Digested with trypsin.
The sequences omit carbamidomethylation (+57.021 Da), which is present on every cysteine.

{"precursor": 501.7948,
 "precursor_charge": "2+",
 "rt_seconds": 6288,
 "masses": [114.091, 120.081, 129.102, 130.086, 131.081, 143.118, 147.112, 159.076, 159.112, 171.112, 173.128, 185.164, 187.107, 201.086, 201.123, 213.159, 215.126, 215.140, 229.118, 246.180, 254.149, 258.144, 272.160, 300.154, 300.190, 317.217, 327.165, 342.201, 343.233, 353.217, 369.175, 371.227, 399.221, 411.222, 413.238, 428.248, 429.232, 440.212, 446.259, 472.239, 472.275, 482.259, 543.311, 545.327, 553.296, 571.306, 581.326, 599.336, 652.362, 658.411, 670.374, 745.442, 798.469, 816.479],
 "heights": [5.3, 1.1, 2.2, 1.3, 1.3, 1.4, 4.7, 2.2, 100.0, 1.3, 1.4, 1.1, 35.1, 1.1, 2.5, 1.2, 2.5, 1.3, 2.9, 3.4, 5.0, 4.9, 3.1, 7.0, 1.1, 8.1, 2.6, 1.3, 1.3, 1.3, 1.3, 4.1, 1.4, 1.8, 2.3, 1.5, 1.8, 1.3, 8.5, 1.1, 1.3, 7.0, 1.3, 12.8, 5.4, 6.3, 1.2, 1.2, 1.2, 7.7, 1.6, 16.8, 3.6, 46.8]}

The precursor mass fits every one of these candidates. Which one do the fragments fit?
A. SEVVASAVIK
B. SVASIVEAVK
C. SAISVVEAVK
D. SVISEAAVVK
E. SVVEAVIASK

B, SVASIVEAVK. Compare the matched b and y ions: 1 for A, 10 for B, 7 for C, 5 for D and 3 for E.

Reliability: confident
Peak annotations: 129.102 = y1-H2O; 130.086 = y1-NH3; 131.081 = internal AS-CO; 143.118 = internal VA-CO; 147.112 = y1; 159.076 = internal AS; 159.112 = a2; 171.112 = internal VA; 173.128 = internal SI-CO; 185.164 = internal IV-CO; 187.107 = b2; 201.086 = internal EA; 201.123 = internal SI; 213.159 = internal IV; 229.118 = internal VE; 246.180 = y2; 254.149 = internal ASI-H2O; 258.144 = b3; 272.160 = internal ASI; 300.154 = internal VEA; 300.190 = y3-NH3; 317.217 = y3; 327.165 = b4-H2O; 342.201 = internal IVE; 371.227 = internal VASI; 399.221 = internal VEAV; 413.238 = internal IVEA; 428.248 = y4-H2O; 429.232 = y4-NH3; 446.259 = y4; 545.327 = y5; 658.411 = y6; 745.442 = y7; 798.469 = y8-H2O; 816.479 = y8